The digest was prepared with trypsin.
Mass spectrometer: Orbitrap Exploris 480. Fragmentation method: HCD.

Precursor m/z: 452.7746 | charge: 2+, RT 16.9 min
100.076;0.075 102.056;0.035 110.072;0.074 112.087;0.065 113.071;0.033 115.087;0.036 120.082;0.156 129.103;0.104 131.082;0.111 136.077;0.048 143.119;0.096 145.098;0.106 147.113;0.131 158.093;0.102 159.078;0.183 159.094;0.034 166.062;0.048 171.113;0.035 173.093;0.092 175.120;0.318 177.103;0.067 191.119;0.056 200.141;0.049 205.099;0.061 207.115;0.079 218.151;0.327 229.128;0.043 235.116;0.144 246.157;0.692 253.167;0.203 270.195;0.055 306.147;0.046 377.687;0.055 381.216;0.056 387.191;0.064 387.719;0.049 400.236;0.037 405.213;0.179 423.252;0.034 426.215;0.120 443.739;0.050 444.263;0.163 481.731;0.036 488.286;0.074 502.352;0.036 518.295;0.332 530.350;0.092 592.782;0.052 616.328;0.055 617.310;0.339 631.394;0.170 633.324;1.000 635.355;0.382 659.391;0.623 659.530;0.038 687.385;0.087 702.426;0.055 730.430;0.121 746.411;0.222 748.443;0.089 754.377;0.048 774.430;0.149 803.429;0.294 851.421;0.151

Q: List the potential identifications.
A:
1. IRFLEAR [very high, 99%]

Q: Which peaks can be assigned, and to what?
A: 102.056 imm(E) | 112.087 imm(R-NH3) | 120.082 imm(F) | 158.093 y1-NH3+ | 175.120 y1+ | 229.128 y2-NH3+ | 246.157 y2+ | 253.167 b2-NH3+ | 270.195 b2+ | 387.719 y6-NH3++ | 400.236 b3-NH3+ | 444.263 precursor-NH3++ | 488.286 y4+ | 502.352 a4+ | 530.350 b4+ | 631.394 a5+ | 635.355 y5+ | 659.391 b5+ | 730.430 b6+ | 774.430 y6-NH3+
Probably co-isolated: TGIDLTER, 2+, precursor 452.74. Ions: 159.078 b2+ | 387.191 b4+ | 405.213 y3+ | 518.295 y4+ | 633.324 y5+ | 746.411 y6+ | 803.429 y7+